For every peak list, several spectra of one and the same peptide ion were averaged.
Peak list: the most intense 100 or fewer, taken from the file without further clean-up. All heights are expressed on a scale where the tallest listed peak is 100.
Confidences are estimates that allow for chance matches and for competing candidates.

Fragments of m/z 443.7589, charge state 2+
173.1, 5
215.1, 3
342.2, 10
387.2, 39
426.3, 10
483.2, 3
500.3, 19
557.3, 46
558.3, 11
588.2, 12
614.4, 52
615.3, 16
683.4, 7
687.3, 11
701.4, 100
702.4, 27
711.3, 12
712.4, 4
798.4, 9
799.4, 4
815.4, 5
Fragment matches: 500.3 -> y4 | 557.3 -> y5 +G | 614.4 -> y6 +G | 701.4 -> y7 +S | 815.4 -> y8 +N | 712.4 -> b8 | 683.4 -> y7-H2O | 342.2 -> y7-H2O++ | 798.4 -> y8-NH3 | 387.2 -> y3 or b5 | 558.3 -> y5 M+1 | 615.3 -> y6 M+1 | 702.4 -> y7 M+1 | 799.4 -> y8-NH3 M+1
Interpretation: ANSGGLIVR
Confidence: 99%
PTMs: none; Elemental formula: C37H67N13O12

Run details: Sample organism: Zea mays. Ion dissociation was performed by HCD. The fragment scans are low resolution (about ±0.5 m/z).